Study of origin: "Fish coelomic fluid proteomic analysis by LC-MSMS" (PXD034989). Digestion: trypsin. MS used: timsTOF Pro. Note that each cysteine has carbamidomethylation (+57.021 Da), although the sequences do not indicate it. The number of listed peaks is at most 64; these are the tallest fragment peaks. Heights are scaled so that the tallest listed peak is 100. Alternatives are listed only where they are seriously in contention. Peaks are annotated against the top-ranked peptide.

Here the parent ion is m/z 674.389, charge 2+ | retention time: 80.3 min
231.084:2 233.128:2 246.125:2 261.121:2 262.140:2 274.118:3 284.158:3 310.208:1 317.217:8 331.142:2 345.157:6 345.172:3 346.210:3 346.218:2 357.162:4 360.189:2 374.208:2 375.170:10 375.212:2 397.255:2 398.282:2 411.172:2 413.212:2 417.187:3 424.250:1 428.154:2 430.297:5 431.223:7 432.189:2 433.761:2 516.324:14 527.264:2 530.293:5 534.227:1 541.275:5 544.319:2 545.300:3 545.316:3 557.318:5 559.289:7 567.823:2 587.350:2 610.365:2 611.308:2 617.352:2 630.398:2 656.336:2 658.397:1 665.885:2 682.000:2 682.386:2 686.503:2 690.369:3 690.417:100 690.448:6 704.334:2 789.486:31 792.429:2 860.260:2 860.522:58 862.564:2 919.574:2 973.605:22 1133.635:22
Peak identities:
mz,ion
233.128,internal PY-28
261.121,internal PY
317.217,y3
345.157,internal CLA
357.162,b3-18
360.189,internal VPY
374.208,internal PYI
375.170,b3
430.297,y4
541.275,b5-18
559.289,b5
690.417,y6
789.486,y7
860.522,y8
973.605,y9
1133.635,y10
Ranked matches:
1. TLCLAVPYIGIK | 99%
PTMs: only the fixed ones; Chemical formula: C63H106N14O16S; Monoisotopic mass: 1346.7632 Da; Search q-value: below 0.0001; Observed mass: 1346.763 Da